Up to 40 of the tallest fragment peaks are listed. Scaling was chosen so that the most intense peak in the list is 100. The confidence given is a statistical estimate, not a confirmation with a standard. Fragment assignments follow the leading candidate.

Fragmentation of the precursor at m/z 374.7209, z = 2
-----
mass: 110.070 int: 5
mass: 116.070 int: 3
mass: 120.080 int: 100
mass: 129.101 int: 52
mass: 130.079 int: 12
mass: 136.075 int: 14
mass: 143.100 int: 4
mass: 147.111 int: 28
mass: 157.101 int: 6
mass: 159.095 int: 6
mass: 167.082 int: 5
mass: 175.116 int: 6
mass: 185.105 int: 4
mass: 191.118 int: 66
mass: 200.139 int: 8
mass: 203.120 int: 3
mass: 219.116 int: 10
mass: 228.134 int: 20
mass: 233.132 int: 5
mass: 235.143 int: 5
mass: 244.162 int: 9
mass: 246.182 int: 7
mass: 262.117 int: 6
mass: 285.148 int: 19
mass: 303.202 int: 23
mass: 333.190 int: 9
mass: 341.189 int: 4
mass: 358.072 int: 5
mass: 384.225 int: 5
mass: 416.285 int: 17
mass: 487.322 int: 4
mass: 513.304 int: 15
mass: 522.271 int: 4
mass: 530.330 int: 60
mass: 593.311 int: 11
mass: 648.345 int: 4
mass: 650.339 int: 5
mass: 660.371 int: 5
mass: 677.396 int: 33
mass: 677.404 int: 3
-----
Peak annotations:
ion	m/z
y1	147.111
y2	246.182
y3	303.202
y4	416.285
y5	530.330
y6	677.396
b2	219.116
y1-18	129.101
y5-17	513.304
y6-17	660.371
a2	191.118
internal NL-28	200.139
internal NL	228.134
internal FN	262.117
internal NLGV	384.225
F immonium	120.080
Interpretation: AFNLGVK
Confidence: confident
PTMs: none | Monoisotopic mass: 747.4279 Da | Intensity explained: 75% | Backbone bonds with an ion: 6 of 6 | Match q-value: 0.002 | Termini: one end was not made by the enzyme

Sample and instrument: Proteins were cut into peptides with trypsin.